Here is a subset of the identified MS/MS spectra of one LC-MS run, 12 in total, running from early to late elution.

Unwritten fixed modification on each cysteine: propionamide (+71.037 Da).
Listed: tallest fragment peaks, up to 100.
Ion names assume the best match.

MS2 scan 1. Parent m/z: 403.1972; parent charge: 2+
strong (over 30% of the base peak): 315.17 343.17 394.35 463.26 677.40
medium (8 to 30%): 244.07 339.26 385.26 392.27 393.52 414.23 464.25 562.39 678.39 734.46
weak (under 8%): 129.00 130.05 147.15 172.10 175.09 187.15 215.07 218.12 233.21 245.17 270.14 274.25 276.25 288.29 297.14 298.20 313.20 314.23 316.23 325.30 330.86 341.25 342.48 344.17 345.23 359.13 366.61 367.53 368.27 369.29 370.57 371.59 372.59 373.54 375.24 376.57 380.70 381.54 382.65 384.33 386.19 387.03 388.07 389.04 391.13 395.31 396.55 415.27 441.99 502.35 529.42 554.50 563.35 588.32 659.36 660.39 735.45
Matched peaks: y1 +K 147.15, y2 +A 218.12, y3 +C 392.27, y4 +A 463.26, y5 +V 562.39, y6 +D 677.40, y6²⁺ 339.26, y7 +G 734.46, b2 +AG 129.00, b3 +D 244.07, b4 +V 343.17, b5 +A 414.23, b6 +C 588.32, b4-H2O 325.30, a4 315.17, p-H2O²⁺ 394.35, b5 iso1 415.27, y4 iso1 464.25, y5 iso1 563.35, y6 iso1 678.39, y7 iso1 735.45
Likeliest peptide: AGDVACAK (prob. 99%)
PTMs: only the fixed ones
Calculated mass: 804.3800 Da
Matched intensity: 74%
Cleavages seen: 7 of 7
Stretches of unproven order: none

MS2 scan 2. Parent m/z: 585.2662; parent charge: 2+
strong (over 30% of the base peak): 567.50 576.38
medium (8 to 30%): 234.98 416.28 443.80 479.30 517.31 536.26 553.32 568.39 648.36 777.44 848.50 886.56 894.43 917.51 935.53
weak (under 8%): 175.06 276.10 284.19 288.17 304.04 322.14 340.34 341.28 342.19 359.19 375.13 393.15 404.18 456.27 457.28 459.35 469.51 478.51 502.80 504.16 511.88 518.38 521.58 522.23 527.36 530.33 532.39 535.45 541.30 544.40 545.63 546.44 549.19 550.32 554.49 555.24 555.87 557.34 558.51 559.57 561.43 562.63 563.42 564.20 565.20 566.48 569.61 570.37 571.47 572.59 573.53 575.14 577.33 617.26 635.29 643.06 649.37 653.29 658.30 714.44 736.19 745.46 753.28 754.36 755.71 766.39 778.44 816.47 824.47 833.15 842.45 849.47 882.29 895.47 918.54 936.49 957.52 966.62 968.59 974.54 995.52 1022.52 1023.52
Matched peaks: y1 +R 175.06, y2 +L 288.17, y3 +Q 416.28, y4 +T 517.31, y5 +M 648.36, y6 +E 777.44, y7 +A 848.50, y8 +S 935.53, y9 +S 1022.52, b2 +M[Oxidation]S 234.98, b3 +S 322.14, b4 +A 393.15, b5 +E 522.23, b6 +M 653.29, b8 +TQ 882.29, b9 +L 995.52, y8-H2O 917.51, b3-H2O 304.04, b4-H2O 375.13, b5-H2O 504.16, b6-H2O 635.29, p-H2O²⁺ 576.38, y4 iso1 518.38, y5 iso1 649.37, y6 iso1 778.44, y7 iso1 849.47, y8 iso1 936.49
Likeliest peptide: M[Oxidation]SSAEMTQLR (prob. 99%)
PTMs: oxidation on M1
Calculated mass: 1168.5216 Da
Matched intensity: 44%
Cleavages seen: 9 of 9
Stretches of unproven order: none

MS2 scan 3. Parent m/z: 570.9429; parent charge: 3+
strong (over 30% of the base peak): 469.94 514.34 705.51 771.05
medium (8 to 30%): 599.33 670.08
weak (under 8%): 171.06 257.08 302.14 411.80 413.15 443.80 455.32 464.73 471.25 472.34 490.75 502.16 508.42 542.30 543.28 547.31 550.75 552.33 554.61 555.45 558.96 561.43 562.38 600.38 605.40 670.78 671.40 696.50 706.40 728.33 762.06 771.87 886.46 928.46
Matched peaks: y12²⁺ 670.08, y13²⁺ +A 705.51, y14²⁺ +M 771.05, y14³⁺ 514.34, y13-H2O²⁺ 696.50, y14-H2O²⁺ 762.06
Likeliest peptide: AVMAETQASSLKDM[Oxidation]GR (prob. 99%)
PTMs: oxidation on M14
Calculated mass: 1709.8077 Da
Matched intensity: 62%
Cleavages seen: 3 of 15
Stretches of unproven order: A1-V2, E5-R16

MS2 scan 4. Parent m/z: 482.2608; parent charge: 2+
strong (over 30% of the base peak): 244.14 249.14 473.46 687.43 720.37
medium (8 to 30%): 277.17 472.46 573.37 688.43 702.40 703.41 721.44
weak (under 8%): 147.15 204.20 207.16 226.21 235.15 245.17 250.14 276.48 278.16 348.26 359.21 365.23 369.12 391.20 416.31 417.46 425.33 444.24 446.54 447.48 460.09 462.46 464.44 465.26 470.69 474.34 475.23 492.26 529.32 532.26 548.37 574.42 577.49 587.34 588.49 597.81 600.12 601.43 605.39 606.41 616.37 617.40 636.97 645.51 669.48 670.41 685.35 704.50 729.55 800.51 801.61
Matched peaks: y2 +PK 244.14, y3 +D 359.21, y4 +I 472.46, y5 +T 573.37, y6 +N 687.43, y7 +L 800.51, b2 +YL 277.17, b3 +N 391.20, b4 +T 492.26, b5 +I 605.39, b6 +D 720.37, y2-H2O 226.21, y6-H2O 669.48, b5-H2O 587.34, b6-H2O 702.40, a2 249.14, p-H2O²⁺ 473.46, y5 iso1 574.42, b5-H2O iso1 588.49, b5 iso1 606.41, y6 iso1 688.43, b6 iso1 721.44, y7 iso1 801.61
Likeliest peptide: YLNTIDPK (prob. 99%)
PTMs: none
Calculated mass: 962.5073 Da
Matched intensity: 84%
Cleavages seen: 6 of 7
Stretches of unproven order: P7-K8

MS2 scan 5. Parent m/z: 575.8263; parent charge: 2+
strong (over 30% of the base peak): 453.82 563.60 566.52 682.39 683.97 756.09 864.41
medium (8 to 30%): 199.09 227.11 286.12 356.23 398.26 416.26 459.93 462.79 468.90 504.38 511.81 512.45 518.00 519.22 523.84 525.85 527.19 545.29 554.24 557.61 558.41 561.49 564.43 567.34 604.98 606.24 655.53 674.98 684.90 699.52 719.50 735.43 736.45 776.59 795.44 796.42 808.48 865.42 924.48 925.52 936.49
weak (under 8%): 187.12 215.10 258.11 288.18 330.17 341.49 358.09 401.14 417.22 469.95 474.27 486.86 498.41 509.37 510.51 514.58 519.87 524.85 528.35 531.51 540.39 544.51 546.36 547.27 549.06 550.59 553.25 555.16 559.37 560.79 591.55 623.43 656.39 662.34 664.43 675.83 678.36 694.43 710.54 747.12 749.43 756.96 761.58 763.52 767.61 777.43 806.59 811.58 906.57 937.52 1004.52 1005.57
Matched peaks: y4 416.26, y5 +E 545.29, y6 +H 682.39, y7 +L 795.44, y8 +E 924.48, y8²⁺ 462.79, b2 +LL 227.11, b3 +E 356.23, b5 +LH 606.24, b6 +E 735.43, b9 +PTA 1004.52, y6-H2O 664.43, y8-H2O 906.57, y8-H2O²⁺ 453.82, a2 199.09, y4-H2O or y7²⁺ 398.26, p-H2O²⁺ 566.52, y4 iso1 417.22, y5 iso1 546.36, b6 iso1 736.45, y7 iso1 796.42, y8 iso1 925.52, b9 iso1 1005.57
Likeliest peptide: LLELHEPTAK (prob. 99%)
PTMs: none
Calculated mass: 1149.6394 Da
Matched intensity: 31%
Cleavages seen: 6 of 9
Stretches of unproven order: P7-A9

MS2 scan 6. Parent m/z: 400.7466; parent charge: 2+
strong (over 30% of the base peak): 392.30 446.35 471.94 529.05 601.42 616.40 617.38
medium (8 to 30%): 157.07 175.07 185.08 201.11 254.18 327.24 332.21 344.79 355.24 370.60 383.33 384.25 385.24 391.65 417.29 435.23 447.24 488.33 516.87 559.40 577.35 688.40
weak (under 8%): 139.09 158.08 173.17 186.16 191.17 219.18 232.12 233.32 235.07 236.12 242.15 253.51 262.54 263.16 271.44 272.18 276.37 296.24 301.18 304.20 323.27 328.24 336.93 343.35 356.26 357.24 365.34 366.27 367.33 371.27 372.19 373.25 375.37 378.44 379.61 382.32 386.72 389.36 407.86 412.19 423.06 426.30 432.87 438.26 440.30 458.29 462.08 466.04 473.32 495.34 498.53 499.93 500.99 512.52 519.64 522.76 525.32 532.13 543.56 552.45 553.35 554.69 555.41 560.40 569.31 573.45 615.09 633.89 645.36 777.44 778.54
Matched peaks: y4 446.35, y5 +I 559.40, y6 +G 616.40, b2 +AL 185.08, b3 +G 242.15, b4 +I 355.24, b5 +A 426.30, a2 157.07, a4 327.24, p-H2O²⁺ 391.65, b4 iso1 356.26, y4 iso1 447.24, y5 iso1 560.40, y6 iso1 617.38
Likeliest peptide: ALGIALDK (prob. 98%)
PTMs: none
Calculated mass: 799.4804 Da
Matched intensity: 37%
Cleavages seen: 4 of 7
Stretches of unproven order: A1-L2, L6-K8

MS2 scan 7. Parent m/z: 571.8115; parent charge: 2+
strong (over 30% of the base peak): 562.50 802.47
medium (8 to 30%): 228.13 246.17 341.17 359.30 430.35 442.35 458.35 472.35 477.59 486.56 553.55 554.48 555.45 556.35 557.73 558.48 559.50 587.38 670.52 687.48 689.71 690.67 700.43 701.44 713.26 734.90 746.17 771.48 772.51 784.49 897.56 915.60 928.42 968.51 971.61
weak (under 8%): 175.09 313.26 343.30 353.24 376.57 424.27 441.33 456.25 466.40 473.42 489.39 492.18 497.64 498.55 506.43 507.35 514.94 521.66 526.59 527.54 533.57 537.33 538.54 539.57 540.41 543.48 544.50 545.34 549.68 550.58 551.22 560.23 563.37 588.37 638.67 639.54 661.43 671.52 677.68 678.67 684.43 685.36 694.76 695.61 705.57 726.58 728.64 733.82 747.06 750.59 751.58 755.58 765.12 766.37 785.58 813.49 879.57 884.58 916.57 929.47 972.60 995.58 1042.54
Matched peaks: y2 +AR 246.17, y3 +L 359.30, y4 +A 430.35, y5 +Q 558.48, y6 +E 687.48, y7 +D 802.47, y8 +I 915.60, y8²⁺ 458.35, b3 +GGI 228.13, b5 +ID 456.25, b8 +EQA 784.49, b9 +L 897.56, b10 +A 968.51, y5-H2O 540.41, b8-H2O 766.37, b9-H2O 879.57, a4 313.26, p-H2O²⁺ 562.50, y5 iso1 559.50, b8 iso1 785.58, y8 iso1 916.57
Likeliest peptide: GGIIDEQALAR (prob. 99%)
PTMs: none
Calculated mass: 1141.6091 Da
Matched intensity: 41%
Cleavages seen: 8 of 10
Stretches of unproven order: G1-I3

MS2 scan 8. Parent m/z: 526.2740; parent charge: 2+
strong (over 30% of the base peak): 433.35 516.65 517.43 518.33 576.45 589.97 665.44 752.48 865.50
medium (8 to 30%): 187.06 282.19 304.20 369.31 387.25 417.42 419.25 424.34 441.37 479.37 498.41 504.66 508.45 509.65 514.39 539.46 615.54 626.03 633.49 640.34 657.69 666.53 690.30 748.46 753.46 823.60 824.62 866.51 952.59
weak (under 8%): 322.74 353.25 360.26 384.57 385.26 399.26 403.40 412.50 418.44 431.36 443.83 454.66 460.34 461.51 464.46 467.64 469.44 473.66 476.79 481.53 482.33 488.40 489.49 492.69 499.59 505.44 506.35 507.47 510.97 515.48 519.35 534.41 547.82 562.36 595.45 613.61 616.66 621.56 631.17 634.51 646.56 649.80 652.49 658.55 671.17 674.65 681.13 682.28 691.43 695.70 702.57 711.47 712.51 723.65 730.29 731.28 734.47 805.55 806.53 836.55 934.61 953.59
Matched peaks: y2 +ER 304.20, y3 +D 419.25, y4 +V 518.33, y5 +F 665.44, y6 +S 752.48, y7 +L 865.50, y7²⁺ 433.35, y8 +S 952.59, b2 +VS 187.06, b4 +LS 387.25, b5 +F 534.41, b6 +V 633.49, b7 +D 748.46, y6-H2O 734.47, y8-H2O 934.61, b3-H2O 282.19, b4-H2O 369.31, p-H2O²⁺ 517.43, y4 iso1 519.35, b6 iso1 634.51, y5 iso1 666.53, y6 iso1 753.46, y7 iso1 866.51, y8 iso1 953.59
Likeliest peptide: VSLSFVDER (prob. 99%)
PTMs: none
Calculated mass: 1050.5346 Da
Matched intensity: 51%
Cleavages seen: 7 of 8
Stretches of unproven order: E8-R9

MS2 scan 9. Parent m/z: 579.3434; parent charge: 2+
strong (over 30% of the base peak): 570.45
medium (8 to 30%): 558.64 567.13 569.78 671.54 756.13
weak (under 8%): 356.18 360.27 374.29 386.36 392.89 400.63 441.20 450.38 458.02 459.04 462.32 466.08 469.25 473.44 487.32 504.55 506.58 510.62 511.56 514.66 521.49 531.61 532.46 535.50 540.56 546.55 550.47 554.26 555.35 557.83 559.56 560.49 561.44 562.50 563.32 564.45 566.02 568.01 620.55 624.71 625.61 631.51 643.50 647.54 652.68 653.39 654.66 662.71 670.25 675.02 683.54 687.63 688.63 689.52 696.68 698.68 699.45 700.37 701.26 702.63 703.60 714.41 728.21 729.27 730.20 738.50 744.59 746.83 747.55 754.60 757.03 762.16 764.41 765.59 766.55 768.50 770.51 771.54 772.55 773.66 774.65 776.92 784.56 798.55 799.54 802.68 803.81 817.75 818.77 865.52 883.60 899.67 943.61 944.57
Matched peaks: y5 558.64, y8 +DIL 899.67, b8-H2O 865.52, y6 or b6 671.54, p-H2O²⁺ 570.45, y5 iso1 559.56
Likeliest peptide: EEDILAIVKK (prob. 99%)
PTMs: none
Calculated mass: 1156.6703 Da
Matched intensity: 31%
Cleavages seen: 2 of 9
Stretches of unproven order: D3-L5, A6-K10

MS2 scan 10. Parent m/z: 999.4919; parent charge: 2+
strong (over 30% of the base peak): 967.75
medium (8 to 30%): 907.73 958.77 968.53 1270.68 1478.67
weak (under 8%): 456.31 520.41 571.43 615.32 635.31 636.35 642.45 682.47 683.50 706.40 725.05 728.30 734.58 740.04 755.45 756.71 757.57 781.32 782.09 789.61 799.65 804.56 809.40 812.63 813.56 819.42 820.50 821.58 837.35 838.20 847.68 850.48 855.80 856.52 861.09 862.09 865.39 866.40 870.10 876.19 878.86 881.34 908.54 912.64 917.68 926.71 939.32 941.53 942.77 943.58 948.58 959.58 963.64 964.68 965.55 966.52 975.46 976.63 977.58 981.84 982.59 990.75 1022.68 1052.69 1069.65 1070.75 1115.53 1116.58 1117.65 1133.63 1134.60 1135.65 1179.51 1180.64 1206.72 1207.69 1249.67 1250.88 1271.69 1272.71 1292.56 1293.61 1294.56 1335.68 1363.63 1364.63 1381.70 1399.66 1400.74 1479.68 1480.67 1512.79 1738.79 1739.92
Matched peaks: y4 520.41, y5 +D 635.31, y6 +A 706.40, y7 +L 819.42, y8 +E 948.58, y10 +QG 1133.63, y11 +H 1270.68, y12 +E 1399.66, y14²⁺ +EL 821.58, y16²⁺ +GD 907.73, b7 728.30, b8 +H 865.39, b11 +QGE 1179.51, b12 +L 1292.56, b13 +A 1363.63, b14 +D 1478.67, y10-NH3 1116.58, y5 iso1 636.35, y7 iso1 820.50, b8 iso1 866.40, y10-NH3 iso1 1117.65, y10 iso1 1134.60, b11 iso1 1180.64, y11 iso1 1271.69, b12 iso1 1293.61, b13 iso1 1364.63, y12 iso1 1400.74, b14 iso1 1479.68
Likeliest peptide: IAGDELEHQGELADM[Oxidation]IIK (prob. 99%)
PTMs: oxidation on M15
Calculated mass: 1996.9776 Da
Matched intensity: 31%
Cleavages seen: 10 of 17
Stretches of unproven order: I1-A2, G3-D4, E5-L6, Q9-G10, M15-K18

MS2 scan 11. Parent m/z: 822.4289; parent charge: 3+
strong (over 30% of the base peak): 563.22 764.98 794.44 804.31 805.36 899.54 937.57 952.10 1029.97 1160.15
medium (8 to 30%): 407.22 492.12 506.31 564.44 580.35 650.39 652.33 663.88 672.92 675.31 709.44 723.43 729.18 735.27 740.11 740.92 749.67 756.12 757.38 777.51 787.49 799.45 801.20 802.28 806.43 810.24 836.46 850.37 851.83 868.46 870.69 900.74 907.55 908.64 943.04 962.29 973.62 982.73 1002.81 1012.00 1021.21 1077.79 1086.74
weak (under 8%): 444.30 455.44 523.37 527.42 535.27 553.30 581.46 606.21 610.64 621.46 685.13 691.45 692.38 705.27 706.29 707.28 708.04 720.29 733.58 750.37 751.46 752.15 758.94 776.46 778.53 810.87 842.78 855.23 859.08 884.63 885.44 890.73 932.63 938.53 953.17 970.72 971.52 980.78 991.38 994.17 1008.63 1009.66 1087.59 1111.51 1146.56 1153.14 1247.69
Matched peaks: y3 +LM[Oxidation]K 407.22, y4 +V 506.31, y5 +G 563.22, y6 +S 650.39, y8 +SV 836.46, y9 +T 937.57, y10 +A 1008.63, y20²⁺ 1012.00, b4 444.30, b13²⁺ 672.92, b15²⁺ +LA 764.98, b17²⁺ +TS 859.08, b19²⁺ +VS 952.10, b21²⁺ +GV 1029.97, b22²⁺ +L 1086.74, b23²⁺ +M[Oxidation] 1160.15, y13-H2O 1247.69, b5-H2O 523.37, b6-H2O 652.33, b13-H2O²⁺ 663.88, b15-H2O²⁺ 756.12, b18-H2O²⁺ 899.54, b19-H2O²⁺ 943.04, b21-H2O²⁺ 1021.21, b22-H2O²⁺ 1077.79, y9 iso1 938.53
Likeliest peptide: DSKIPETMNAISGLATSVSGVLM[Oxidation]K (prob. 99%)
PTMs: oxidation on M23
Calculated mass: 2464.2553 Da
Matched intensity: 44%
Cleavages seen: 12 of 23
Stretches of unproven order: D1-I4, P5-G13

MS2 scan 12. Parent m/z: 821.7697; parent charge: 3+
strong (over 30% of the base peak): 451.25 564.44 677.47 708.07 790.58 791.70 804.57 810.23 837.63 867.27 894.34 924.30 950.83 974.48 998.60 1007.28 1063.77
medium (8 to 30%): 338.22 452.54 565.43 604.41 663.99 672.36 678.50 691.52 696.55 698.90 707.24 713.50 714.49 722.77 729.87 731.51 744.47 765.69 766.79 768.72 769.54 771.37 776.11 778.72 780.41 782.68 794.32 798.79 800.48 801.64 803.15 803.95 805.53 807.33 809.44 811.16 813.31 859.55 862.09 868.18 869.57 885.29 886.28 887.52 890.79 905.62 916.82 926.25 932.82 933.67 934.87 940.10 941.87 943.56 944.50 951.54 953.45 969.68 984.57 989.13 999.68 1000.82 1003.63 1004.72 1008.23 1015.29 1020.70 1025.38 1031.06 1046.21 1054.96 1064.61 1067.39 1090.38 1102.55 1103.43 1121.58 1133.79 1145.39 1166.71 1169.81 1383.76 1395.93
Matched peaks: y2 +YR 338.22, y3 +I 451.25, y4 +L 564.44, y5 +L 677.47, y6 +L 790.58, y8 +NV 1003.63, y15²⁺ 867.27, y17²⁺ +TI 974.48, b11 1121.58, b16²⁺ 837.63, b17²⁺ +L 894.34, b18²⁺ +L 950.83, b19²⁺ +L 1007.28, b20²⁺ +I 1063.77, b21²⁺ +Y 1145.39, y4 iso1 565.43, y6 iso1 791.70, y8 iso1 1004.72
Likeliest peptide: ASQTETISSDTPLENVLLLIYR (prob. 99%)
PTMs: none
Calculated mass: 2462.2904 Da
Matched intensity: 37%
Cleavages seen: 10 of 21
Stretches of unproven order: A1-E5, T6-I7, S8-T11, P12-E14, N15-V16

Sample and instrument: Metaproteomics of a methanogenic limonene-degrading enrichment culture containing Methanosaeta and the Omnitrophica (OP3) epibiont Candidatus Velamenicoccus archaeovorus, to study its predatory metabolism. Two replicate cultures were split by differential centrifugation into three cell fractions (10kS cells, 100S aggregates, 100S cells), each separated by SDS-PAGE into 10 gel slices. Digestion: trypsin. Spectra from LTQ Orbitrap Velos, fragmentation method CID. Fragment masses are of low resolution, good to about 0.5 m/z.